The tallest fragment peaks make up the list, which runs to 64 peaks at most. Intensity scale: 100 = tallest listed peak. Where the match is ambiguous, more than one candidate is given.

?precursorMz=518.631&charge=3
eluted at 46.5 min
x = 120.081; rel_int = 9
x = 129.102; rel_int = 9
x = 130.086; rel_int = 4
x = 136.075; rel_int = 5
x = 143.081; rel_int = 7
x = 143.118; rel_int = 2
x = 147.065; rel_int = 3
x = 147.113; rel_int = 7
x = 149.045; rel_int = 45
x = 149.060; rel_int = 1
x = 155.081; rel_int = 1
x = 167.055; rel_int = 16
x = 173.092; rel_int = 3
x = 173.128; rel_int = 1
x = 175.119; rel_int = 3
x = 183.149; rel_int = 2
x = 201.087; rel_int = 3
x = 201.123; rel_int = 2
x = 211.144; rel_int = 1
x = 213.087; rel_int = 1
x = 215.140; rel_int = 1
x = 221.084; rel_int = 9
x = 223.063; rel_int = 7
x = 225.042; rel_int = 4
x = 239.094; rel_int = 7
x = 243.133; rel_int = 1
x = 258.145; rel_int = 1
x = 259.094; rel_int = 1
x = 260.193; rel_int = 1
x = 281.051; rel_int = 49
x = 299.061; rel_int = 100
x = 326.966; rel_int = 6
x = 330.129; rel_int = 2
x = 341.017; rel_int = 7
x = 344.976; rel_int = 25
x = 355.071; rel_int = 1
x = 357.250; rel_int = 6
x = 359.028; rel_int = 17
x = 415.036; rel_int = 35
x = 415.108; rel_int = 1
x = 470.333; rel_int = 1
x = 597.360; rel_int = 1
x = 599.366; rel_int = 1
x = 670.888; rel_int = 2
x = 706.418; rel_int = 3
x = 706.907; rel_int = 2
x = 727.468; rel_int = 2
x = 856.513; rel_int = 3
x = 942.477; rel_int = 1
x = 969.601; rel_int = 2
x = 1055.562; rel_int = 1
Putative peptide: AAAEELLEKEIPLK [90%]
PTMs: none
Chemical formula: C70H120N16O23
Calculated monoisotopic mass: 1552.8712 Da
Share of listed intensity explained: 11%
Bonds covered: 9 of 13
Residues the ladder does not order: E4-L6, K9-E10
Peak annotations:
x = 120.081; rel_int = 9; ion = ?
x = 129.102; rel_int = 9; ion = y1-H2O
x = 130.086; rel_int = 4; ion = y1-NH3
x = 136.075; rel_int = 5; ion = ?
x = 143.081; rel_int = 7; ion = b2
x = 143.118; rel_int = 2; ion = ?
x = 147.065; rel_int = 3; ion = ?
x = 147.113; rel_int = 7; ion = y1
x = 149.045; rel_int = 45; ion = ?
x = 149.060; rel_int = 1; ion = ?
x = 155.081; rel_int = 1; ion = ?
x = 167.055; rel_int = 16; ion = ?
x = 173.092; rel_int = 3; ion = ?
x = 173.128; rel_int = 1; ion = ?
x = 175.119; rel_int = 3; ion = ?
x = 183.149; rel_int = 2; ion = ?
x = 201.087; rel_int = 3; ion = ?
x = 201.123; rel_int = 2; ion = ?
x = 211.144; rel_int = 1; ion = ?
x = 213.087; rel_int = 1; ion = ?
x = 215.140; rel_int = 1; ion = ?
x = 221.084; rel_int = 9; ion = ?
x = 223.063; rel_int = 7; ion = ?
x = 225.042; rel_int = 4; ion = ?
x = 239.094; rel_int = 7; ion = ?
x = 243.133; rel_int = 1; ion = ?
x = 258.145; rel_int = 1; ion = ?
x = 259.094; rel_int = 1; ion = ?
x = 260.193; rel_int = 1; ion = y2
x = 281.051; rel_int = 49; ion = ?
x = 299.061; rel_int = 100; ion = ?
x = 326.966; rel_int = 6; ion = ?
x = 330.129; rel_int = 2; ion = ?
x = 341.017; rel_int = 7; ion = ?
x = 344.976; rel_int = 25; ion = ?
x = 355.071; rel_int = 1; ion = ?
x = 357.250; rel_int = 6; ion = y3
x = 359.028; rel_int = 17; ion = ?
x = 415.036; rel_int = 35; ion = ?
x = 415.108; rel_int = 1; ion = ?
x = 470.333; rel_int = 1; ion = y4
x = 597.360; rel_int = 1; ion = y10-H2O 2+
x = 599.366; rel_int = 1; ion = ?
x = 670.888; rel_int = 2; ion = y11 2+
x = 706.418; rel_int = 3; ion = ?
x = 706.907; rel_int = 2; ion = ?
x = 727.468; rel_int = 2; ion = y6
x = 856.513; rel_int = 3; ion = y7
x = 942.477; rel_int = 1; ion = ?
x = 969.601; rel_int = 2; ion = y8
x = 1055.562; rel_int = 1; ion = ?

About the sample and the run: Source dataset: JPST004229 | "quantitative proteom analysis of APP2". Organism(s): Arabidopsis thaliana. The digestion used trypsin. Fragmentation by HCD; spectra measured on Orbitrap Exploris 480.